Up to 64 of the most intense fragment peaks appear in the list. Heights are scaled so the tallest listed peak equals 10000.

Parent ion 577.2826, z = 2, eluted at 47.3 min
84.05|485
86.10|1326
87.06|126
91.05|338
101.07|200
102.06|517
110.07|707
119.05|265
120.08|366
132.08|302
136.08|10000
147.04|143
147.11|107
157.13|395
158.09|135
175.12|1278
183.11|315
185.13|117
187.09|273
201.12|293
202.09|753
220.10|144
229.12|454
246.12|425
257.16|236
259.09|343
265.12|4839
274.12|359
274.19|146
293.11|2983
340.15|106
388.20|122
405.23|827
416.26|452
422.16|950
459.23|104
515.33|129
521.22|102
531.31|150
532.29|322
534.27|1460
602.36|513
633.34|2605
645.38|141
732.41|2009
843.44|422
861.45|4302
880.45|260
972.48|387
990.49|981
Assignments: 175.12 is y1 +R, 274.19 is y2 +V, 405.23 is y3 +M, 534.27 is y4 +E, 633.34 is y5 +V, 732.41 is y6 +V, 861.45 is y7 +E, 990.49 is y8 +E, 293.11 is b2 +YE, 422.16 is b3 +E, 158.09 is y1-17, 257.16 is y2-17, 388.20 is y3-17, 843.44 is y7-18, 972.48 is y8-18, 265.12 is a2, 201.12 is internal-EV-28, 229.12 is internal-EV, 259.09 is internal-EE, 459.23 is internal-VVEM, 84.05 is imm. E-18, 102.06 is imm. E, 136.08 is imm. Y
Call: YEEVVEMVR
Match confidence: 99%
Not ruled out: nothing close
PTMs: none; Elemental formula: C50H80N12O17S; Precursor mass error: +1.9 ppm; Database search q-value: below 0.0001

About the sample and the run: This sample is of Microbacterium sp. origin. Experimental condition: strain: HG3. Digestion of the proteins employed trypsin. Instrument: Q Exactive HF.